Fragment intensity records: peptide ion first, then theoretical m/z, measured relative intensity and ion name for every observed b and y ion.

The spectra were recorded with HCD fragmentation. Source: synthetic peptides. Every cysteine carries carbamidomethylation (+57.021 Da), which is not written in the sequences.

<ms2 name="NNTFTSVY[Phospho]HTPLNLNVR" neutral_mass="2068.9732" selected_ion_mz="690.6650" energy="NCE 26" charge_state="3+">
<ms2>
<Peak mz="175.12" intensity="0.04" annotation="y1"/>
<Peak mz="229.09" intensity="0.42" annotation="b2"/>
<Peak mz="330.14" intensity="0.20" annotation="b3"/>
<Peak mz="388.23" intensity="0.03" annotation="y3"/>
<Peak mz="413.25" intensity="0.09" annotation="y7^2"/>
<Peak mz="477.21" intensity="0.03" annotation="b4"/>
<Peak mz="501.31" intensity="0.04" annotation="y4"/>
<Peak mz="532.30" intensity="0.02" annotation="y9^2"/>
<Peak mz="578.26" intensity="0.02" annotation="b5"/>
<Peak mz="615.36" intensity="0.07" annotation="y5"/>
<Peak mz="653.82" intensity="0.19" annotation="y10^2"/>
<Peak mz="703.35" intensity="0.16" annotation="y11^2"/>
<Peak mz="746.87" intensity="0.56" annotation="y12^2"/>
<Peak mz="797.39" intensity="1.00" annotation="y13^2"/>
<Peak mz="825.49" intensity="0.46" annotation="y7"/>
<Peak mz="870.93" intensity="1.00" annotation="y14^2"/>
<Peak mz="921.45" intensity="0.82" annotation="y15^2"/>
<Peak mz="926.54" intensity="0.08" annotation="y8"/>
<Peak mz="978.47" intensity="0.08" annotation="y16^2"/>
<Peak mz="1063.60" intensity="0.05" annotation="y9"/>
</ms2>
</ms2>

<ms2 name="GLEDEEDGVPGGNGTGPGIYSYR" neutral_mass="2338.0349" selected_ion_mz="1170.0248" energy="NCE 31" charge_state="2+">
<ms2>
<Peak mz="171.11" intensity="0.03" annotation="b2"/>
<Peak mz="175.12" intensity="0.04" annotation="y1"/>
<Peak mz="300.16" intensity="0.01" annotation="b3"/>
<Peak mz="338.18" intensity="0.04" annotation="y2"/>
<Peak mz="415.18" intensity="0.03" annotation="b4"/>
<Peak mz="425.21" intensity="0.05" annotation="y3"/>
<Peak mz="588.28" intensity="0.07" annotation="y4"/>
<Peak mz="673.27" intensity="0.02" annotation="b6"/>
<Peak mz="698.34" intensity="0.04" annotation="y14^2"/>
<Peak mz="788.29" intensity="0.01" annotation="b7"/>
<Peak mz="845.32" intensity="0.02" annotation="b8"/>
<Peak mz="855.44" intensity="0.05" annotation="y7"/>
<Peak mz="912.46" intensity="0.07" annotation="y8"/>
<Peak mz="944.38" intensity="0.04" annotation="b9"/>
<Peak mz="1013.51" intensity="0.01" annotation="y9"/>
<Peak mz="1041.44" intensity="0.01" annotation="b10"/>
<Peak mz="1070.53" intensity="0.05" annotation="y10"/>
<Peak mz="1184.57" intensity="0.02" annotation="y11"/>
<Peak mz="1241.59" intensity="0.02" annotation="y12"/>
<Peak mz="1298.61" intensity="0.03" annotation="y13"/>
<Peak mz="1395.67" intensity="1.00" annotation="y14"/>
<Peak mz="1494.73" intensity="0.02" annotation="y15"/>
<Peak mz="1551.76" intensity="0.04" annotation="y16"/>
<Peak mz="1666.78" intensity="0.03" annotation="y17"/>
<Peak mz="1795.82" intensity="0.01" annotation="y18"/>
</ms2>
</ms2>

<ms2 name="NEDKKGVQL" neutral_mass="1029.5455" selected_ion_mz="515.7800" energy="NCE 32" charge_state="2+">
<ms2>
<Peak mz="132.10" intensity="0.26" annotation="y1"/>
<Peak mz="244.09" intensity="0.52" annotation="b2"/>
<Peak mz="260.16" intensity="0.27" annotation="y2"/>
<Peak mz="336.72" intensity="0.06" annotation="y6^2"/>
<Peak mz="359.12" intensity="0.20" annotation="b3"/>
<Peak mz="386.20" intensity="0.14" annotation="b7^2"/>
<Peak mz="394.24" intensity="0.21" annotation="y7^2"/>
<Peak mz="458.76" intensity="0.32" annotation="y8^2"/>
<Peak mz="544.35" intensity="0.32" annotation="y5"/>
<Peak mz="615.31" intensity="0.08" annotation="b5"/>
<Peak mz="672.33" intensity="0.11" annotation="b6"/>
<Peak mz="672.44" intensity="0.42" annotation="y6"/>
<Peak mz="771.40" intensity="0.34" annotation="b7"/>
<Peak mz="787.47" intensity="1.00" annotation="y7"/>
<Peak mz="916.51" intensity="0.20" annotation="y8"/>
</ms2>
</ms2>

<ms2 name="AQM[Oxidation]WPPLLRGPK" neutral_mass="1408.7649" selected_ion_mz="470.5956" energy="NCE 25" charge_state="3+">
<ms2>
<Peak mz="147.11" intensity="0.04" annotation="y1"/>
<Peak mz="200.10" intensity="0.28" annotation="b2"/>
<Peak mz="347.14" intensity="0.11" annotation="b3"/>
<Peak mz="390.76" intensity="0.05" annotation="y7^2"/>
<Peak mz="439.28" intensity="0.61" annotation="y8^2"/>
<Peak mz="457.29" intensity="0.02" annotation="y4"/>
<Peak mz="532.32" intensity="0.38" annotation="y9^2"/>
<Peak mz="533.22" intensity="0.02" annotation="b4"/>
<Peak mz="570.37" intensity="0.04" annotation="y5"/>
<Peak mz="583.81" intensity="0.02" annotation="b10^2"/>
<Peak mz="605.84" intensity="1.00" annotation="y10^2"/>
<Peak mz="630.27" intensity="0.01" annotation="b5"/>
<Peak mz="632.34" intensity="0.06" annotation="b11^2"/>
<Peak mz="669.87" intensity="0.04" annotation="y11^2"/>
<Peak mz="683.46" intensity="0.02" annotation="y6"/>
<Peak mz="780.51" intensity="0.10" annotation="y7"/>
<Peak mz="877.56" intensity="0.16" annotation="y8"/>
</ms2>
</ms2>

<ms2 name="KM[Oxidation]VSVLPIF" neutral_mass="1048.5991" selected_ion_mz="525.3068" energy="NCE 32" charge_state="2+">
<ms2>
<Peak mz="166.09" intensity="0.27" annotation="y1"/>
<Peak mz="279.17" intensity="0.05" annotation="y2"/>
<Peak mz="337.70" intensity="0.03" annotation="b6^2"/>
<Peak mz="376.22" intensity="0.14" annotation="y3"/>
<Peak mz="386.23" intensity="0.04" annotation="b7^2"/>
<Peak mz="561.31" intensity="0.21" annotation="b5"/>
<Peak mz="674.39" intensity="1.00" annotation="b6"/>
<Peak mz="675.41" intensity="0.23" annotation="y6"/>
<Peak mz="771.44" intensity="0.03" annotation="b7"/>
<Peak mz="884.53" intensity="0.08" annotation="b8"/>
</ms2>
</ms2>

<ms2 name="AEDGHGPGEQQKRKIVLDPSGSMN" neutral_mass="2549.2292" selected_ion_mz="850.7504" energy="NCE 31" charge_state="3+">
<ms2>
<Peak mz="133.06" intensity="0.39" annotation="y1"/>
<Peak mz="201.09" intensity="0.06" annotation="b2"/>
<Peak mz="264.10" intensity="0.30" annotation="y2"/>
<Peak mz="351.13" intensity="0.04" annotation="y3"/>
<Peak mz="408.15" intensity="0.06" annotation="y4"/>
<Peak mz="495.19" intensity="0.02" annotation="y5"/>
<Peak mz="510.19" intensity="0.25" annotation="b5"/>
<Peak mz="567.22" intensity="0.19" annotation="b6"/>
<Peak mz="592.24" intensity="0.53" annotation="y6"/>
<Peak mz="707.27" intensity="0.03" annotation="y7"/>
<Peak mz="759.87" intensity="0.05" annotation="b14^2"/>
<Peak mz="816.42" intensity="0.09" annotation="b15^2"/>
<Peak mz="850.33" intensity="0.03" annotation="b9"/>
<Peak mz="865.95" intensity="0.15" annotation="b16^2"/>
<Peak mz="922.49" intensity="0.18" annotation="b17^2"/>
<Peak mz="943.99" intensity="0.05" annotation="y17^2"/>
<Peak mz="980.01" intensity="1.00" annotation="b18^2"/>
<Peak mz="992.52" intensity="0.09" annotation="y18^2"/>
<Peak mz="1021.03" intensity="0.13" annotation="y19^2"/>
<Peak mz="1072.05" intensity="0.08" annotation="b20^2"/>
<Peak mz="1100.56" intensity="0.11" annotation="b21^2"/>
<Peak mz="1144.07" intensity="0.21" annotation="b22^2"/>
<Peak mz="1209.60" intensity="0.07" annotation="b23^2"/>
</ms2>
</ms2>

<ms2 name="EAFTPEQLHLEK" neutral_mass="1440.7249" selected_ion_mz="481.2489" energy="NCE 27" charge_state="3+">
<ms2>
<Peak mz="147.11" intensity="0.03" annotation="y1"/>
<Peak mz="201.09" intensity="0.03" annotation="b2"/>
<Peak mz="276.16" intensity="0.02" annotation="y2"/>
<Peak mz="389.24" intensity="0.02" annotation="y3"/>
<Peak mz="448.75" intensity="0.01" annotation="y7^2"/>
<Peak mz="497.27" intensity="1.00" annotation="y8^2"/>
<Peak mz="526.30" intensity="0.04" annotation="y4"/>
<Peak mz="547.80" intensity="0.18" annotation="y9^2"/>
<Peak mz="621.33" intensity="0.02" annotation="y10^2"/>
<Peak mz="639.38" intensity="0.02" annotation="y5"/>
<Peak mz="767.44" intensity="0.05" annotation="y6"/>
<Peak mz="896.48" intensity="0.04" annotation="y7"/>
<Peak mz="993.54" intensity="0.04" annotation="y8"/>
</ms2>
</ms2>

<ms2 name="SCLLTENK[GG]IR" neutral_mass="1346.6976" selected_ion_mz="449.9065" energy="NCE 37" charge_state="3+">
<ms2>
<Peak mz="175.12" intensity="1.00" annotation="y1"/>
<Peak mz="248.07" intensity="1.00" annotation="b2"/>
<Peak mz="288.20" intensity="0.95" annotation="y2"/>
<Peak mz="361.15" intensity="0.44" annotation="b3"/>
<Peak mz="474.24" intensity="0.05" annotation="b4"/>
<Peak mz="530.34" intensity="0.50" annotation="y3"/>
<Peak mz="644.38" intensity="0.86" annotation="y4"/>
<Peak mz="773.43" intensity="0.50" annotation="y5"/>
<Peak mz="874.47" intensity="0.98" annotation="y6"/>
<Peak mz="987.56" intensity="0.24" annotation="y7"/>
</ms2>
</ms2>

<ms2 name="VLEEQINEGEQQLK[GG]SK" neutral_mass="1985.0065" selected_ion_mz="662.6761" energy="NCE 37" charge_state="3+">
<ms2>
<Peak mz="147.11" intensity="0.14" annotation="y1"/>
<Peak mz="213.16" intensity="0.61" annotation="b2"/>
<Peak mz="234.14" intensity="0.57" annotation="y2"/>
<Peak mz="342.20" intensity="0.16" annotation="b3"/>
<Peak mz="471.24" intensity="0.12" annotation="b4"/>
<Peak mz="476.28" intensity="1.00" annotation="y3"/>
<Peak mz="580.80" intensity="0.02" annotation="y9^2"/>
<Peak mz="589.37" intensity="0.58" annotation="y4"/>
<Peak mz="599.30" intensity="0.17" annotation="b5"/>
<Peak mz="637.82" intensity="0.01" annotation="y10^2"/>
<Peak mz="694.36" intensity="0.02" annotation="y11^2"/>
<Peak mz="712.39" intensity="0.07" annotation="b6"/>
<Peak mz="717.43" intensity="0.24" annotation="y5"/>
<Peak mz="826.43" intensity="0.03" annotation="b7"/>
<Peak mz="845.48" intensity="0.19" annotation="y6"/>
<Peak mz="974.53" intensity="0.09" annotation="y7"/>
<Peak mz="1031.55" intensity="0.34" annotation="y8"/>
<Peak mz="1160.59" intensity="0.13" annotation="y9"/>
<Peak mz="1274.63" intensity="0.20" annotation="y10"/>
<Peak mz="1387.72" intensity="0.06" annotation="y11"/>
</ms2>
</ms2>

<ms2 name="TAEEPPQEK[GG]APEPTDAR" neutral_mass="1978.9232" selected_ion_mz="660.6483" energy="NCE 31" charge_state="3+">
<ms2>
<Peak mz="173.09" intensity="0.19" annotation="b2"/>
<Peak mz="175.12" intensity="0.01" annotation="y1"/>
<Peak mz="246.16" intensity="0.14" annotation="y2"/>
<Peak mz="280.15" intensity="0.03" annotation="y5^2"/>
<Peak mz="302.13" intensity="0.10" annotation="b3"/>
<Peak mz="393.19" intensity="0.08" annotation="y7^2"/>
<Peak mz="428.71" intensity="0.01" annotation="y8^2"/>
<Peak mz="431.18" intensity="0.07" annotation="b4"/>
<Peak mz="528.23" intensity="0.01" annotation="b5"/>
<Peak mz="559.28" intensity="0.22" annotation="y5"/>
<Peak mz="688.33" intensity="0.03" annotation="y6"/>
<Peak mz="726.86" intensity="0.11" annotation="y12^2"/>
<Peak mz="753.34" intensity="0.01" annotation="b7"/>
<Peak mz="775.38" intensity="1.00" annotation="y13^2"/>
<Peak mz="785.38" intensity="0.44" annotation="y7"/>
<Peak mz="856.42" intensity="0.09" annotation="y8"/>
<Peak mz="882.38" intensity="0.03" annotation="b8"/>
<Peak mz="904.43" intensity="0.02" annotation="y15^2"/>
<Peak mz="1098.55" intensity="0.02" annotation="y9"/>
<Peak mz="1195.56" intensity="0.02" annotation="b10"/>
<Peak mz="1227.60" intensity="0.01" annotation="y10"/>
<Peak mz="1452.71" intensity="0.01" annotation="y12"/>
</ms2>
</ms2>

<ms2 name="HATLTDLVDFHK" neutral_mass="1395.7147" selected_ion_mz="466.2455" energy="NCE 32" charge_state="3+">
<ms2>
<Peak mz="147.11" intensity="0.07" annotation="y1"/>
<Peak mz="209.10" intensity="0.36" annotation="b2"/>
<Peak mz="216.12" intensity="0.02" annotation="y3^2"/>
<Peak mz="262.64" intensity="0.03" annotation="b5^2"/>
<Peak mz="273.64" intensity="0.02" annotation="y4^2"/>
<Peak mz="284.17" intensity="0.28" annotation="y2"/>
<Peak mz="310.15" intensity="0.17" annotation="b3"/>
<Peak mz="323.17" intensity="0.08" annotation="y5^2"/>
<Peak mz="379.71" intensity="0.04" annotation="y6^2"/>
<Peak mz="423.24" intensity="0.22" annotation="b4"/>
<Peak mz="431.24" intensity="0.31" annotation="y3"/>
<Peak mz="437.23" intensity="0.02" annotation="y7^2"/>
<Peak mz="487.75" intensity="0.02" annotation="y8^2"/>
<Peak mz="524.28" intensity="0.09" annotation="b5"/>
<Peak mz="544.29" intensity="0.01" annotation="y9^2"/>
<Peak mz="546.27" intensity="0.66" annotation="y4"/>
<Peak mz="630.34" intensity="0.02" annotation="y11^2"/>
<Peak mz="639.31" intensity="1.00" annotation="b6"/>
<Peak mz="645.34" intensity="0.57" annotation="y5"/>
<Peak mz="752.39" intensity="0.27" annotation="b7"/>
<Peak mz="758.42" intensity="0.14" annotation="y6"/>
<Peak mz="873.45" intensity="0.12" annotation="y7"/>
<Peak mz="966.49" intensity="0.02" annotation="b9"/>
<Peak mz="974.49" intensity="0.04" annotation="y8"/>
</ms2>
</ms2>

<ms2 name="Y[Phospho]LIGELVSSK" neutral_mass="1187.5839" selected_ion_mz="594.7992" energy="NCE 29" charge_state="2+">
<ms2>
<Peak mz="147.11" intensity="0.02" annotation="y1"/>
<Peak mz="234.14" intensity="0.03" annotation="y2"/>
<Peak mz="321.18" intensity="0.20" annotation="y3"/>
<Peak mz="357.12" intensity="0.39" annotation="b2"/>
<Peak mz="416.74" intensity="0.03" annotation="y8^2"/>
<Peak mz="420.25" intensity="0.08" annotation="y4"/>
<Peak mz="470.21" intensity="0.05" annotation="b3"/>
<Peak mz="527.23" intensity="0.02" annotation="b4"/>
<Peak mz="533.33" intensity="0.13" annotation="y5"/>
<Peak mz="656.27" intensity="0.03" annotation="b5"/>
<Peak mz="662.37" intensity="0.07" annotation="y6"/>
<Peak mz="719.39" intensity="1.00" annotation="y7"/>
<Peak mz="769.35" intensity="0.02" annotation="b6"/>
<Peak mz="832.48" intensity="0.62" annotation="y8"/>
<Peak mz="945.56" intensity="0.03" annotation="y9"/>
</ms2>
</ms2>

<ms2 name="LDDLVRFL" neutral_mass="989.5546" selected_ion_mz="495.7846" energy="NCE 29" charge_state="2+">
<ms2>
<Peak mz="132.10" intensity="0.02" annotation="y1"/>
<Peak mz="229.12" intensity="0.40" annotation="b2"/>
<Peak mz="279.17" intensity="0.05" annotation="y2"/>
<Peak mz="344.15" intensity="0.38" annotation="b3"/>
<Peak mz="356.70" intensity="0.02" annotation="b6^2"/>
<Peak mz="430.24" intensity="0.02" annotation="b7^2"/>
<Peak mz="435.27" intensity="0.26" annotation="y3"/>
<Peak mz="457.23" intensity="0.03" annotation="b4"/>
<Peak mz="534.34" intensity="0.54" annotation="y4"/>
<Peak mz="647.42" intensity="0.30" annotation="y5"/>
<Peak mz="712.40" intensity="0.08" annotation="b6"/>
<Peak mz="762.45" intensity="1.00" annotation="y6"/>
<Peak mz="859.47" intensity="0.05" annotation="b7"/>
<Peak mz="877.48" intensity="0.82" annotation="y7"/>
</ms2>
</ms2>